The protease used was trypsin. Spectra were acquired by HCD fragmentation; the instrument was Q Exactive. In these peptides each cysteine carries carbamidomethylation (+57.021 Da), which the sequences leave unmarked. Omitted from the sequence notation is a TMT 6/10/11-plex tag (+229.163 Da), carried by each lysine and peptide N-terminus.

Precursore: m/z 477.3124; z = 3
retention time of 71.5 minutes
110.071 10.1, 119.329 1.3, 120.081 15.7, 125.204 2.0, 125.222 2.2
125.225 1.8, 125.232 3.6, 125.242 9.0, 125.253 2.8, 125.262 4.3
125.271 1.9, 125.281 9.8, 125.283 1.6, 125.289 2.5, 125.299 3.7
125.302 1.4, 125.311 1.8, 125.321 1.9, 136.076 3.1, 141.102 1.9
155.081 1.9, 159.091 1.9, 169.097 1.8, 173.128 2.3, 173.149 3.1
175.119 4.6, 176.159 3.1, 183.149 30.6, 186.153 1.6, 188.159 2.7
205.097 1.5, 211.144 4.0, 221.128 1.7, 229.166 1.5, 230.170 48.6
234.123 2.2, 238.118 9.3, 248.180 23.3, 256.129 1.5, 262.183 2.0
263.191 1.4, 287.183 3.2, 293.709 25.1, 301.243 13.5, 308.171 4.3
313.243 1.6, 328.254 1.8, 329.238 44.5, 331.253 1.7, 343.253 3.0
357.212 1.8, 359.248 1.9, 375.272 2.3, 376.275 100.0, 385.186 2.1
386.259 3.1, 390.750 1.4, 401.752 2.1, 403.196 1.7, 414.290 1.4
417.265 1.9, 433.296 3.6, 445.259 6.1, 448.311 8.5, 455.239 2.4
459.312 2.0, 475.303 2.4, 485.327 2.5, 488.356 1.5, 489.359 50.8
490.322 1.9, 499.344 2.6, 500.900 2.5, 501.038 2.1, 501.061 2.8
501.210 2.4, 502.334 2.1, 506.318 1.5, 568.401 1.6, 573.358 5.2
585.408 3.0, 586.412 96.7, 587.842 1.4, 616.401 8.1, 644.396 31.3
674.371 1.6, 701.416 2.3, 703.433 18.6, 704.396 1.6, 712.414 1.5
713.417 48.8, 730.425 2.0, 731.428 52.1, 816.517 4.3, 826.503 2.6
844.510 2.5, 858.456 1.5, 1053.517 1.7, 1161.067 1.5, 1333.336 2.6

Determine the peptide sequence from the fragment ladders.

The neutral mass is 1428.915 Da for the 3+ precursor at m/z 477.3124.

Series: y; read from: C-terminus; start: water plus a proton (19.018):
y1 376.275: +357.257 = K(+229.16)
y2 489.359: +113.084 = L/I
y3 586.412: +97.053 = P
How far from the last y ion to MH+? 843.51 = a gap (residues unknown)

b series, read from the N-terminus, starting from a proton (1.007):
b1 329.238: +328.231 = V with the terminal +229.16
b3 573.358: +244.120 = a gap that could be F + P, or L/I + M
b4 644.396: +71.038 = A
b5 731.428: +87.032 = S
b6 844.510: +113.082 = L/I
(MH+ - H2O) less the final b ion: 567.40 = a gap (residues unknown)

Combined: V<gap 244.120>ASLPLK. These steps give only the mass of each gap. Each L may be isoleucine.

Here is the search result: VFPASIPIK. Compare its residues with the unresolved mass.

244.120: FP, 244.121 by calculation
Total: 1428.911 Da calculated, 1428.915 Da from the precursor.

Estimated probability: 99%
Identified fragments:
ion	m/z
y1	376.275
y2	489.359
y3	586.412
y3²⁺	293.709
b1	329.238
b3	573.358
b4	644.396
b5	731.428
b6	844.510
y1-NH3	359.248
y3-H2O	568.401
b5-H2O	713.417
b6-H2O	826.503
a1	301.243
a2	448.311
a4	616.401
a5	703.433
a6	816.517
internal-PA-CO	141.102
internal-PA	169.097
internal-IP-CO	183.149
internal-IP	211.144
internal-PAS-H2O	238.118
internal-PAS	256.129
internal-FPAS	403.196
F immonium	120.081
tag ion	230.170